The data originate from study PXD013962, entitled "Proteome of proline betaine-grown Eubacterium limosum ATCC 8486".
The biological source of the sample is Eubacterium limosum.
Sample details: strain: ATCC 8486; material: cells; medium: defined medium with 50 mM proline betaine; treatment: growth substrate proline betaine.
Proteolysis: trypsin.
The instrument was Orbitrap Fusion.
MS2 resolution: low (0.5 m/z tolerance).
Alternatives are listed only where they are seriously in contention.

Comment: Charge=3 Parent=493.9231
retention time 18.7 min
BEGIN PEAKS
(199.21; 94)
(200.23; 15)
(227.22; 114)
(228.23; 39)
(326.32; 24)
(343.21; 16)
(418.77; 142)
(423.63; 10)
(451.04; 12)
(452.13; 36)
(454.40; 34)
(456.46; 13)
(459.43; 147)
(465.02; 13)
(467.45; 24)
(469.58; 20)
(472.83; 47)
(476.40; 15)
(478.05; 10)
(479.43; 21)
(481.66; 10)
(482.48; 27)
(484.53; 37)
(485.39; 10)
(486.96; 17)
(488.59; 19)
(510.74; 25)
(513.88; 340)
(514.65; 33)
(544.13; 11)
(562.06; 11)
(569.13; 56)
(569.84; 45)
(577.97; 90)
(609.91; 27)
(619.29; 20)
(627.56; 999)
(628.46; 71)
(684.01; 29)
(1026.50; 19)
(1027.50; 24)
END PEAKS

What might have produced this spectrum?
1. IIVQPETDNHASR	confident

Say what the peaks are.
199.21 a2
227.22 b2
326.32 b3
418.77 y11^3
454.40 b4
513.88 y9^2
577.97 y10^2
609.91 b11^2
627.56 y11^2
684.01 y12^2
1026.50 y9

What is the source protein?
GNAT family N-acetyltransferase (B2M23_02785, A0AAC9W5M9), residues 128 to 140 (other genes whose proteins hold it: 1).

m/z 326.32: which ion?
m/z: 326.32 | Ion: b3 | Description: the first 3 residues (IIV), charge 1+